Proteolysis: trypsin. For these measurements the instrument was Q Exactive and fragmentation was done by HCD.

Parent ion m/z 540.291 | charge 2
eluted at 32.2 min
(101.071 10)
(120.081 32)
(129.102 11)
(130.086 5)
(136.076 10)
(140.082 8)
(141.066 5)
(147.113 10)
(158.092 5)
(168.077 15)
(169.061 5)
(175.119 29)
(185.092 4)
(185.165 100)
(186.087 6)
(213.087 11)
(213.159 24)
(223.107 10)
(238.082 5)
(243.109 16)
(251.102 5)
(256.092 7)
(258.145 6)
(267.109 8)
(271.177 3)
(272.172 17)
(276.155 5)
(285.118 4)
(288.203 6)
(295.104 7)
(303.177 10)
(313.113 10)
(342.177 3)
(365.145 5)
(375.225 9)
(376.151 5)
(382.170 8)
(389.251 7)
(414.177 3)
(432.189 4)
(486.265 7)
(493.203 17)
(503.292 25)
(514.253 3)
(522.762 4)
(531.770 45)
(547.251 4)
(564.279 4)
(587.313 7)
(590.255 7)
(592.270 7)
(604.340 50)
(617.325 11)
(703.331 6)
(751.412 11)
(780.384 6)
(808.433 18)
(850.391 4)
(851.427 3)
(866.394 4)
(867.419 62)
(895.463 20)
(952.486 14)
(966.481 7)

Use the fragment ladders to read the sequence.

With a charge of 2+, the precursor at m/z 540.291 amounts to 1078.567 Da as a neutral molecule.

Take water plus a proton (19.018) as the start and read the y series from the C-terminus:
y1 147.113: +128.095 = K
y2 276.155: +129.042 = E
y3 375.225: +99.070 = V
y4 503.292: +128.067 = Q
y5 617.325: +114.033 = N
y6 780.384: +163.059 = Y
y7 867.419: +87.035 = S
y8 966.481: +99.062 = V
From the end of the y ladder to the whole peptide (MH+): 113.09 = L/I

The peptide LVSYNQVEK is the match, with a theoretical mass of 1078.566 Da. Caveat: nothing in these steps tells L from I.

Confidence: very strong
Assigned peaks: y1 = 147.113; y2 = 276.155; y3 = 375.225; y4 = 503.292; y5 = 617.325; y6 = 780.384; y7 = 867.419; y8 = 966.481; b2 = 213.159; y1-H2O = 129.102; y1-NH3 = 130.086; y2-H2O = 258.145; y4-NH3 = 486.265; y7-NH3 = 850.391; a2 = 185.165; parent-NH3(2+) = 531.770; internal-SY-CO = 223.107; internal-NQ = 243.109; internal-SY = 251.102; internal-NQV = 342.177; internal-SYN = 365.145; internal-SYNQ = 493.203; imm(Q) = 101.071; imm(Y) = 136.076